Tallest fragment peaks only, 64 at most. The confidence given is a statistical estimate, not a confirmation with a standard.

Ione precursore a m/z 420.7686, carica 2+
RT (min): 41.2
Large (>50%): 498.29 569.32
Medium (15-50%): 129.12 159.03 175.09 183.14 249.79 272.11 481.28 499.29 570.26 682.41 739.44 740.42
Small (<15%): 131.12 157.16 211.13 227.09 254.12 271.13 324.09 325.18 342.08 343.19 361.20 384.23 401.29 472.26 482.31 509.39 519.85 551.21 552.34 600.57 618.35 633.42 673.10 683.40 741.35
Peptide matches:
- TGIAPLLR, very strong
Modified residues: none
Protein match: Zona pellucida sperm-binding protein 4 (zp4.S, Q91673)
Observed mass: 839.523 Da
Order not fixed by the main ion series: none
Fragment annotation:
a2 131.12
y1-H2O 157.16
b2 159.03
y1 175.09
y4^2 249.79
b3-H2O 254.12
y2-NH3 271.13
b3 272.11
b4 343.19
y3-NH3 384.23
y3 401.29
y4-NH3 481.28
y4 498.29
y5-NH3 552.34
y5 569.32
y6 682.41
y7 739.44

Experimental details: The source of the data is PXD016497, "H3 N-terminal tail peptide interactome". Sample organism: Xenopus laevis. Recorded for this sample: material: egg extract; extract: biotinylated H3.3 N-terminal tail peptide pull-down, streptavidin beads. The peptides result from digestion with trypsin. These are HCD spectra acquired on Orbitrap Fusion. Fragments were measured at unit resolution, so match them within 0.5 m/z.